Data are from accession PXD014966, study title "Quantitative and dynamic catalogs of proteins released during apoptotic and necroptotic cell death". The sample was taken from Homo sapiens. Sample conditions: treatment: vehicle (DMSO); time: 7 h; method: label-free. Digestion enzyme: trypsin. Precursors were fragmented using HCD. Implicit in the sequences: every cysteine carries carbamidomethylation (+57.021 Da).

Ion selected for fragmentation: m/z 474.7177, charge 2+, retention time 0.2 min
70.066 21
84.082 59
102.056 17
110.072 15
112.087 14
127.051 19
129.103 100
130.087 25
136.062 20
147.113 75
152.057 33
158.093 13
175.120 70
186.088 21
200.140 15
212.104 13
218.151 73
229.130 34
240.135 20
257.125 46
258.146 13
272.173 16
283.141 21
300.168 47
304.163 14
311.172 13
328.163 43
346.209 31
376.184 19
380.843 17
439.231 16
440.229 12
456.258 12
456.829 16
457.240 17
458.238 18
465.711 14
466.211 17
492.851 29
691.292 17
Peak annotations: y1 175.120, y2 304.163, y5 691.292, b2 258.146, y1-NH3 158.093, b2-H2O 240.135, a1 102.056, precursor-H2O^2+ 465.711, precursor-NH3^2+ 466.211, immonium K-NH3 84.082, immonium R-NH3 112.087
Leading candidate: EKEEEER - low, 55%; KEEEEER - very low, 5%
Observed mass: 947.421 Da